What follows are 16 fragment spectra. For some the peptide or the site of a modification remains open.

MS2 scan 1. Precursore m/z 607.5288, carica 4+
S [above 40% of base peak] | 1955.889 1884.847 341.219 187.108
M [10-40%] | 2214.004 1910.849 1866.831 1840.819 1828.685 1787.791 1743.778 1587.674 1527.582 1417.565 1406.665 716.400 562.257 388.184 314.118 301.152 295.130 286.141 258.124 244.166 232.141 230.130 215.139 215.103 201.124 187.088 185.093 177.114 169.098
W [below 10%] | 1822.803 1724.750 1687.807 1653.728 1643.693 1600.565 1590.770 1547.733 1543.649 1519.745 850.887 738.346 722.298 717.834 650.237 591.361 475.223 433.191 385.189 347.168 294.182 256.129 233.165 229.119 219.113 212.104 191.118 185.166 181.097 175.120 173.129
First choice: unidentified

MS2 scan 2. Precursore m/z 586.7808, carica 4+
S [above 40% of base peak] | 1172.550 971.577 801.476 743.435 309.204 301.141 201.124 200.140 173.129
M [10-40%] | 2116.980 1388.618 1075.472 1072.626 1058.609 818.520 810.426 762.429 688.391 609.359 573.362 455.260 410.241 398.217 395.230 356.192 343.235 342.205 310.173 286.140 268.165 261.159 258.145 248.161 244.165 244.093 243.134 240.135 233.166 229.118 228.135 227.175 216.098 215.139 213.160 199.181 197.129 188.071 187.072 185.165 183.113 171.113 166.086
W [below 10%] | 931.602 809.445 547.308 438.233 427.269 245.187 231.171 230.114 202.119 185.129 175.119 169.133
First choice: NLPGLVQEGEPFSEEATLFTK and a calcium ion in place of two protons (+37.947 Da), position not fixed by the fragments
Estimated confidence: 40%
Annotation:
y(2) 248.16
y(3) 395.23
y(5) 609.36
y(7) 809.45
y(19) 2116.98
b(2) 228.14
a(2) 200.14
p++ 1172.55

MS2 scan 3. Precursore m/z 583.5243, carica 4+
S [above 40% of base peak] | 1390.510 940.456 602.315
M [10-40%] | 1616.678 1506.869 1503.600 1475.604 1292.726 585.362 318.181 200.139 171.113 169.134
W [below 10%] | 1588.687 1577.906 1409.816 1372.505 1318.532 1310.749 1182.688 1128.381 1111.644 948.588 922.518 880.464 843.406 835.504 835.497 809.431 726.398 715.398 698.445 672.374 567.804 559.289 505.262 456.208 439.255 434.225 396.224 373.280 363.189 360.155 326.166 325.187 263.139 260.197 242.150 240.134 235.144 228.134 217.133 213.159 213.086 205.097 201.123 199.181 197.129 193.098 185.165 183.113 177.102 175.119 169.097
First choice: VYEGSILEADC[+57.0215]DILIPAASEK, carrying a calcium ion in place of two protons (+37.947 Da) at an undetermined site
Estimated confidence: 40%
Annotation:
y(3) 363.19
y(4) 434.23
y(5) 505.26
y(6) 602.32
y(7) 715.40
b(2) 263.14
b(12) 1390.51
b(13) 1503.60
b(14) 1616.68
b(12)-H2O 1372.51
a(2) 235.14
a(13) 1475.60
a(14) 1588.69
internal PAA 240.13
internal PAASE 456.21

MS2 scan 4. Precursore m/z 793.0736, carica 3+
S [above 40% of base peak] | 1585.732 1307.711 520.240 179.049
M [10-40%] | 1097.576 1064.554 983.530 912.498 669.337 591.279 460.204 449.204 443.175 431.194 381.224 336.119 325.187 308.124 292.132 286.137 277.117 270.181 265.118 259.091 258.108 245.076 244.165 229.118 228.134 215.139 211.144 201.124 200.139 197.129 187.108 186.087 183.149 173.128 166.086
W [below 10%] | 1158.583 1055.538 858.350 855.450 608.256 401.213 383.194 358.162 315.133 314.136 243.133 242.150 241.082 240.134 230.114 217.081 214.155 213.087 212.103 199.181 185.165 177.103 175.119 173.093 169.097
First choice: GVEEGQEQ[+0.9840]VIPINAGDLFVHPK
Estimated confidence: 45%
Lower-ranked matches: GVEEGQ[+0.9840]EQVIPINAGDLFVHPK - 40%
Too few site-determining ions to place the modification firmly.
Source protein: Chymotrypsin-like elastase family member 3B (Cela3b, Q9CQ52) | Position in protein: 90-111
Annotation for the leading candidate:
y(2) 244.17
y(3) 381.22
y(8) 912.50
y(9) 983.53
y(10) 1097.58
y(12) 1307.71
b(3) 286.14
b(8) 858.35
internal PIN 325.19
internal VEE 358.16

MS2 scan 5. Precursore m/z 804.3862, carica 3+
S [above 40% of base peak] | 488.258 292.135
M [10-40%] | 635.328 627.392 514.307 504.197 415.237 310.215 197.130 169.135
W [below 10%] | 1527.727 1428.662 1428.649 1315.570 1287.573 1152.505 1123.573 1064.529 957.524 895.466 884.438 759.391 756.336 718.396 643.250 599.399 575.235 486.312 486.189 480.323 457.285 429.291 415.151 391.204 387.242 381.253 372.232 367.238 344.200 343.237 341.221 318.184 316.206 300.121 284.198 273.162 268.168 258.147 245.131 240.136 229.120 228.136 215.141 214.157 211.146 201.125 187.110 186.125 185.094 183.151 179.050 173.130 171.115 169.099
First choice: FNDEHIPDSPYLVPVIAPSDDA
Estimated confidence: 90%
Molecular formula: C109H159N25O37 | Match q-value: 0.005 | Source protein: Filamin-B (Flnb, Q80X90) | Position in protein: 2266-2287
Annotation:
y(5) 504.20
y(6) 575.24
y(9) 884.44
b(5) 643.25
b(6) 756.34
b(10) 1152.51
b(11) 1315.57
b(12) 1428.65
b(13) 1527.73
y(5)-H2O 486.19
a(11) 1287.57

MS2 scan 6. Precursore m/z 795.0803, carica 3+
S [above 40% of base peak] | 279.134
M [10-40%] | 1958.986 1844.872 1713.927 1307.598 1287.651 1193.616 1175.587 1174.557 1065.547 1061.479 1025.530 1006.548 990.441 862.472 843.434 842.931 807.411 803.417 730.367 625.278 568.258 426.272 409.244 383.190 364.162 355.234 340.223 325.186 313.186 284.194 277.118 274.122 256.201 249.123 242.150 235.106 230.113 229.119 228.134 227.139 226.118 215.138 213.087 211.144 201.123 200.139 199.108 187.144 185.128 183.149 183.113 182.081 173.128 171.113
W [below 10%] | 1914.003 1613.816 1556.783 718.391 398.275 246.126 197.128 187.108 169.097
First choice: GLIAAIC[+57.0215]AGPTALLAHEVGFGC[+57.0215]K[+57.0215]
Estimated confidence: 35%
Lower-ranked matches: GLIAAIC[+57.0215]AGPTALLAH[+57.0215]EVGFGC[+57.0215]K - 25%; GLIAAIC[+57.0215]AGPTALLAHE[+57.0215]VGFGC[+57.0215]K - 5%
Too few site-determining ions to place the modification firmly.
Annotation for the leading candidate:
y(2) 364.16
y(4) 568.26
y(5) 625.28
y(8) 990.44
y(9) 1061.48
y(10) 1174.56
y(11) 1287.65
y(13)++ 730.37
y(14) 1556.78
y(15) 1613.82
y(15)++ 807.41
y(16)++ 842.93
y(17) 1844.87
b(2) 171.11
b(3) 284.19
b(4) 355.23
b(5) 426.27
b(11) 1025.53
y(1)-NH3 187.11
a(3) 256.20
a(5) 398.28
internal AGP 226.12
y(16)++ isotope 843.43

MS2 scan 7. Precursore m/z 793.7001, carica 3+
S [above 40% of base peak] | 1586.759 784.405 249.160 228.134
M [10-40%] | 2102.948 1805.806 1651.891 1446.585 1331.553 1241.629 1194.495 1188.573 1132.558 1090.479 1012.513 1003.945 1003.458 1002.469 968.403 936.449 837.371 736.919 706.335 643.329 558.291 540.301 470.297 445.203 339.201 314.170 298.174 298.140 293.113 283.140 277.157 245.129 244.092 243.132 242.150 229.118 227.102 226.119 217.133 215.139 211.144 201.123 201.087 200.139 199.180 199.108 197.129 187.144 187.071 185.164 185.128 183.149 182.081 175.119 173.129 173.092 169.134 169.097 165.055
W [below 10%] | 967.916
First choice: YLPAEFLVDHPEYPFVEEY with a sodium ion in place of a proton (+21.982 Da) (unlocalised)
Estimated confidence: 90%
Source protein: Aldo-keto reductase family 1 member C13 (Akr1c13, Q8VC28) | Position in protein: 305-323
Annotation:
y(1) 182.08
y(7) 968.40
y(9) 1194.50
y(10) 1331.55
y(11) 1446.59
y(14) 1805.81
y(15)++ 967.92
y(16)++ 1003.46
y(17) 2102.95
b(2) 277.16
b(12)++ 706.34
y(2)-H2O 293.11
a(2) 249.16
internal PAE 298.14
internal PAEFL 558.29

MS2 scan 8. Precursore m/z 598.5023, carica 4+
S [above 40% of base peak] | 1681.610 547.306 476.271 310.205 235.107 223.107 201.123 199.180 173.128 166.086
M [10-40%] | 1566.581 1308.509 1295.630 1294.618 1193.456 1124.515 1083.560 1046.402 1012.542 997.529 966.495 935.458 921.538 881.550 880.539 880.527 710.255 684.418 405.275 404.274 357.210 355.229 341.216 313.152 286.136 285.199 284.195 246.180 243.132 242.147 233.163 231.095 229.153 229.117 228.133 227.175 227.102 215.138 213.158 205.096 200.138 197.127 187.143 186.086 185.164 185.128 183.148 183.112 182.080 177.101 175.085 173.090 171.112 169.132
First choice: DFPEYTFAIADEEDYATEVK and a calcium ion in place of two protons (+37.947 Da), position not fixed by the fragments
Estimated confidence: 40%
Annotation:
y(2) 246.18
y(4) 476.27
y(5) 547.31
b(11) 1308.51
b(13) 1566.58
b(14) 1681.61
y(2)-NH3 229.15
y(3)-H2O 357.21

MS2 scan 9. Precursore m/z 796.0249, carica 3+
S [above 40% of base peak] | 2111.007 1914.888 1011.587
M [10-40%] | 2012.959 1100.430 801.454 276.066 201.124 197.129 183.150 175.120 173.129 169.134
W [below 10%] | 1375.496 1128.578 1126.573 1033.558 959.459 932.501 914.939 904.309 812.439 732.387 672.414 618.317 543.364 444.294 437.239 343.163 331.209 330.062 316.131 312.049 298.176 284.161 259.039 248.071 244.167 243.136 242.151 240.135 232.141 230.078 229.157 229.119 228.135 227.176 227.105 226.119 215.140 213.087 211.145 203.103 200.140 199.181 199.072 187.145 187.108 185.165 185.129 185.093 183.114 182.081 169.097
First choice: DC[+57.0215]PVSSYNEWDPLEEVIVGR and a sodium ion in place of a proton (+21.982 Da), position not fixed by the fragments
Estimated confidence: 90%
Source protein: Glycine amidinotransferase, mitochondrial (Gatm, Q9D964) | Position in protein: 63-82
Annotation:
y(1) 175.12
y(2) 232.14
y(3) 331.21
y(4) 444.29
y(5) 543.36
y(6) 672.41
y(7) 801.45
y(9) 1011.59
y(16) 1914.89
y(18) 2111.01
b(2) 276.07
b(11) 1375.50
a(2) 248.07
internal VS-H2O 169.10
internal PV-CO 169.13
internal PL-CO 183.15
internal DP-CO 185.09
internal VS 187.11
internal PV 197.13
internal EV-CO 201.12
internal PL 211.15
internal DP 213.09
internal LE-CO 215.14
internal EV 229.12
internal LE 243.14
internal PVS 284.16

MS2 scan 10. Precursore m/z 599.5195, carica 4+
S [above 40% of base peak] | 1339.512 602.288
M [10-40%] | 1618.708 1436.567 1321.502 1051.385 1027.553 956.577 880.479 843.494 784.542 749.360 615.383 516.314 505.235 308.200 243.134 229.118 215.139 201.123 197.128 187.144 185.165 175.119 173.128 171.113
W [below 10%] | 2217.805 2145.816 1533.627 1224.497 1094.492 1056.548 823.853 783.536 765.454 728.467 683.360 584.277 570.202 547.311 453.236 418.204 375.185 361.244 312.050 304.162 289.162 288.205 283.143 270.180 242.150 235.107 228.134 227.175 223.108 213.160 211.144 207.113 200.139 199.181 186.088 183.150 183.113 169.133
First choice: TVYFDFQVGEDPPLFPSENR with a calcium ion in place of two protons (+37.947 Da) (unlocalised)
Estimated confidence: 90%
Source protein: Transmembrane emp24 domain-containing protein 7 (Tmed7, D3YZZ5) | Position in protein: 121-140
Annotation:
y(1) 175.12
y(2) 289.16
y(3) 418.20
y(4) 505.24
y(5) 602.29
y(6) 749.36
y(6)++ 375.19
y(9) 1056.55
b(2) 201.12
b(11) 1339.51
b(12) 1436.57
b(13) 1533.63
y(5)-H2O 584.28
b(2)-H2O 183.11
b(11)-H2O 1321.50
a(2) 173.13
internal PL-CO 183.15
internal QV-CO 200.14
internal PL 211.14
internal QV 228.13

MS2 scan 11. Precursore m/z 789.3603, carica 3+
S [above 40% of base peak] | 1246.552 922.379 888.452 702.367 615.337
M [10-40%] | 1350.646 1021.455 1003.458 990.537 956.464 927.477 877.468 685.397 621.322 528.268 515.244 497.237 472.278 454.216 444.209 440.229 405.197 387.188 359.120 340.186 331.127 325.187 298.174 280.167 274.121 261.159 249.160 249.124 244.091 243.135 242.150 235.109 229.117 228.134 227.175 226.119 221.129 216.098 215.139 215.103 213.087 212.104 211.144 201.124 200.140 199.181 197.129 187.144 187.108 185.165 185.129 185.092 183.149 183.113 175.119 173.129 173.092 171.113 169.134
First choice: TNN[+0.9840]IAYEDVVGGEDWSPIEEK
Estimated confidence: 85%
Lower-ranked matches: TN[+0.9840]NIAYEDVVGGEDWSPIEEK - 10%
Too few site-determining ions to place the modification firmly.
Molecular formula: C103H152N24O40 | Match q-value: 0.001 | Source protein: Secretogranin-2 (Scg2, Q03517) | Position in protein: 238-258
Annotation for the leading candidate:
y(3) 405.20
y(5) 615.34
y(6) 702.37
y(7) 888.45
y(8) 1003.46
y(11) 1246.55
b(2) 216.10
b(3) 331.13
b(4) 444.21
b(5) 515.24
b(8) 922.38
b(9) 1021.46
y(3)-H2O 387.19
b(5)-H2O 497.24
internal GGE 244.09
internal SPI-H2O 280.17
internal SPI 298.17
internal PIE 340.19
internal GGED 359.12

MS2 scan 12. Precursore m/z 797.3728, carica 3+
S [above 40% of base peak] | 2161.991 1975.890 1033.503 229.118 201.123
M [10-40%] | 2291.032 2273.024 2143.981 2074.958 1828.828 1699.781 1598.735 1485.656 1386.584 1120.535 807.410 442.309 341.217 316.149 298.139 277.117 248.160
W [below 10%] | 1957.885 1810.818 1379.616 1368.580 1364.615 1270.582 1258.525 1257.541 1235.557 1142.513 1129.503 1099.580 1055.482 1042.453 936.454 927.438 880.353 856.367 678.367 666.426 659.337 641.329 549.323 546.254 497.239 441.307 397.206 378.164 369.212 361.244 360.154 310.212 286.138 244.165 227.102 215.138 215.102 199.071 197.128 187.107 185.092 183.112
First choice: no peptide assigned

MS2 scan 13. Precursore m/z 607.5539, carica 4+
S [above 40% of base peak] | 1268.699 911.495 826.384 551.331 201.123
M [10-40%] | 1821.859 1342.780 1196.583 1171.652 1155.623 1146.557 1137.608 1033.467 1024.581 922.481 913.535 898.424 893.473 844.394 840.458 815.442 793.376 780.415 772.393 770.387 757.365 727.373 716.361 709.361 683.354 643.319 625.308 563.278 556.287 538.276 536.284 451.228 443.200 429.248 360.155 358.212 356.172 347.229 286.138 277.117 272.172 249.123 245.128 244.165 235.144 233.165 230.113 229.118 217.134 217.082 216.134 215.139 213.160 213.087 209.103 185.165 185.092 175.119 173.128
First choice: AHFSISNSAEDPFIAIH[+57.0215]ADSKL
Estimated confidence: 65%
Lower-ranked matches: AHFSISNSAEDPFIAIHAD[+57.0215]SKL - 10%
Too few site-determining ions to place the modification firmly.
Annotation for the leading candidate:
y(3) 347.23
y(6) 727.37
y(7) 840.46
y(8) 911.50
y(9) 1024.58
y(10) 1171.65
y(11) 1268.70
b(2) 209.10
b(3) 356.17
b(4) 443.20
b(5) 556.29
b(6) 643.32
b(7) 757.37
b(8) 844.39
y(6)-H2O 709.36
b(5)-H2O 538.28
b(6)-H2O 625.31
b(8)-H2O 826.38
internal PFI 358.21
internal DPF 360.16
internal PFIA 429.25

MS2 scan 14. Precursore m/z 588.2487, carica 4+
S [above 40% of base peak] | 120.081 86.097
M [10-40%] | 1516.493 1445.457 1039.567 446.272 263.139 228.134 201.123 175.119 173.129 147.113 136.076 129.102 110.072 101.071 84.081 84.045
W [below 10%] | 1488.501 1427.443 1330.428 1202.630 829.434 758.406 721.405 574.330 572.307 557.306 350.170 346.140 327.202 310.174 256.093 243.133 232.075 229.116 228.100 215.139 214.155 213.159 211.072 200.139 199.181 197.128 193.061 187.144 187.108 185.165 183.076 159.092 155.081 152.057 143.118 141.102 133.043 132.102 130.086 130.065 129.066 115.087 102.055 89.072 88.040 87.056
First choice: SGTAHEYSSC[+57.0215]PDDAIFQSLAR, carrying a calcium ion in place of two protons (+37.947 Da) at an undetermined site
Estimated confidence: 40%
Annotation:
y(1) 175.12
y(4) 446.27
y(5) 574.33
y(6) 721.41
b(12) 1330.43
b(13) 1445.46
b(14) 1516.49
y(5)-NH3 557.31
b(3)-H2O 228.10
b(13)-H2O 1427.44
a(14) 1488.50
internal SL-CO 173.13
internal SL 201.12
immonium Q-NH3 84.05
immonium L/I 86.10
immonium D 88.04
immonium Q 101.07
immonium H 110.07
immonium F 120.08
immonium C(cam) 133.04
immonium Y 136.08

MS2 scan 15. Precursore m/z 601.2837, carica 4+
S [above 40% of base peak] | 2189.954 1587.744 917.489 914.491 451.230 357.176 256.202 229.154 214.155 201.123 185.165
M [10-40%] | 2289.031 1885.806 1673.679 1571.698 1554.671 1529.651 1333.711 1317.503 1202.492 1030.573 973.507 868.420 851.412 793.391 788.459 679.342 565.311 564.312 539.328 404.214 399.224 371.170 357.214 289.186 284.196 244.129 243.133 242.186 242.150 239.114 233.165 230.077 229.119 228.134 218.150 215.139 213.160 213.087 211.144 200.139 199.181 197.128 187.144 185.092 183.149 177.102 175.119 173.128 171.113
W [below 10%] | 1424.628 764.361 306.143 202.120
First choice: LVDDQQLHLNAEDIENLDAAK + a calcium ion in place of two protons (+37.947 Da) (site open)
Estimated confidence: 40%
Annotation:
y(2) 218.15
y(3) 289.19
y(4) 404.21
y(19) 2189.95
y(20) 2289.03
b(2) 213.16
b(13) 1529.65
b(16) 1885.81
y(2)-H2O 200.14
y(2)-NH3 201.12
a(2) 185.17
internal IEN 357.18

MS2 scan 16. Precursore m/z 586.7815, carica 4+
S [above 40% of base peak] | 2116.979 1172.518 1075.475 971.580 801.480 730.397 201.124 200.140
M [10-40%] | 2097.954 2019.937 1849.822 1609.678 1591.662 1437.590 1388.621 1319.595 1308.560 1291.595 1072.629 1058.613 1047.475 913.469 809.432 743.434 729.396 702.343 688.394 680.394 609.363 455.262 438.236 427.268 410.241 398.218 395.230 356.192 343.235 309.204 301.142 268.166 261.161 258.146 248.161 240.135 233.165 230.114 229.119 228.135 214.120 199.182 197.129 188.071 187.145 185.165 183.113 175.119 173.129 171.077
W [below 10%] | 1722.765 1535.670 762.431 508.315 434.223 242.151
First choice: NLPGLVQEGEPFSEEATLFTK, carrying a calcium ion in place of two protons (+37.947 Da) at an undetermined site
Estimated confidence: 90%
Source protein: Staphylococcal nuclease domain-containing protein 1 (Snd1, Q78PY7) | Position in protein: 566-586
Annotation:
y(2) 248.16
y(3) 395.23
y(4) 508.32
y(5) 609.36
y(6) 680.39
y(16) 1849.82
y(18) 2019.94
y(19) 2116.98
b(2) 228.14
b(10) 1075.48
b(11) 1172.52
b(12) 1319.60
b(14) 1535.67
b(13)-H2O 1388.62
a(2) 200.14
a(10) 1047.48
a(12) 1291.60
internal LPG 268.17

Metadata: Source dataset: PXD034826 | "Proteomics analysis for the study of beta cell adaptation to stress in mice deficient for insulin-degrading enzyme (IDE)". The sample was taken from Mus musculus. The peptides come from proteins digested with trypsin. Acquisition instrument: timsTOF. Fragment peaks have been charge-reduced to 1+ wherever their charge could be determined.